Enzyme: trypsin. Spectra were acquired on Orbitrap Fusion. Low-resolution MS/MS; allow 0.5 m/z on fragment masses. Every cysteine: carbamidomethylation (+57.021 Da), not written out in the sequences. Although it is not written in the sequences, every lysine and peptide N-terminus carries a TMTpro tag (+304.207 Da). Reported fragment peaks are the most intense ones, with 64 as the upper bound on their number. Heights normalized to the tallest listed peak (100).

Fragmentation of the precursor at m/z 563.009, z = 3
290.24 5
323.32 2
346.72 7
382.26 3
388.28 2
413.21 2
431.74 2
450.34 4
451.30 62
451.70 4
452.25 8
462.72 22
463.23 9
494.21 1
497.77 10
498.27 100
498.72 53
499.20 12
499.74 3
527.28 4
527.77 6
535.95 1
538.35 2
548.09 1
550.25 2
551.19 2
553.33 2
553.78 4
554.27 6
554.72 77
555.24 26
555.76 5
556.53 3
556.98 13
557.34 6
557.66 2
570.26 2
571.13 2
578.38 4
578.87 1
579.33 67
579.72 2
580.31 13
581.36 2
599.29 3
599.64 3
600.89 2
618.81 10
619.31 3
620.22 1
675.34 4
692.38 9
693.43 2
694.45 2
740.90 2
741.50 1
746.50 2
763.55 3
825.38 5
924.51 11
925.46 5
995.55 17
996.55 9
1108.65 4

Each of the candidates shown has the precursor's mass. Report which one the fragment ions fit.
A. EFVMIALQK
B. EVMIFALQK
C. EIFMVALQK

Candidate C: EIFMVALQK. b and y ions with a match: 12 for A, 10 for B and 15 for C.

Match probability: 0.99
Assignments: 290.24 y2(2+); 346.72 y3(2+); 382.26 y4(2+); 413.21 b4(2+); 451.30 y1; 462.72 b5(2+); 497.77 y6(2+); 498.27 b6(2+); 554.72 b7(2+); 556.98 precursor-H2O(3+); 579.33 y2; 618.81 b8(2+); 692.38 y3; 693.43 y3 13C; 763.55 y4; 825.38 b4; 924.51 b5; 925.46 b5 13C; 995.55 b6; 996.55 b6 13C; 1108.65 b7